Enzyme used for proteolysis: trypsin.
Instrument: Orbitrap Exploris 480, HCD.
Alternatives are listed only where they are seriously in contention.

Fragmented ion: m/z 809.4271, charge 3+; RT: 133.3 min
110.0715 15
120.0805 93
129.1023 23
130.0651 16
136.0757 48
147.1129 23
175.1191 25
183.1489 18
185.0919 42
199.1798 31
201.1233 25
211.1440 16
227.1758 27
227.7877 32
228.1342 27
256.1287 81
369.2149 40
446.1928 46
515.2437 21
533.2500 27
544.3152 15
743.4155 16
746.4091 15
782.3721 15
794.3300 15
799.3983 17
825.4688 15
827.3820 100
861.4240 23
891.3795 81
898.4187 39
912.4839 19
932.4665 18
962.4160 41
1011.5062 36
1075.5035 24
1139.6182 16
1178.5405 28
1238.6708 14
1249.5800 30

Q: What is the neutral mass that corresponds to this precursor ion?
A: Evaluating 3 × (m/z − 1.00728) gives 2425.259 Da.

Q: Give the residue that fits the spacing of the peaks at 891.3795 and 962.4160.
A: The peaks are 71.0365 apart, matching alanine (A) with residue mass 71.0371.

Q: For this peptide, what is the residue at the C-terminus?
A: Arginine (R)

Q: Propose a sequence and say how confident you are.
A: ADTNLGNILLNVLIAPNM(+15.99)PC(+57.02)TR
P(correct): 0.90

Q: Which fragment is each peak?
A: y(7)-CH4SO (827.3820), y(7) (891.3795), y(7)++ (446.1928), y(8) (962.4160), y(8)-CH4SO (898.4187), y(9)-CH4SO (1011.5062), y(4) (533.2500), y(1) (175.1191), y(9) (1075.5035), b(5) (515.2437), b(9) (912.4839), b(8) (799.3983), b(11) (1139.6182), b(8)-NH3 (782.3721), y(6) (794.3300), b(12) (1238.6708)

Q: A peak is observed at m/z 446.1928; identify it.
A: The signal at m/z 446.1928 corresponds to y(7)++, namely the last 7 residues (PNMPCTR), charge 2+.

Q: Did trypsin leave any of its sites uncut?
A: Zero.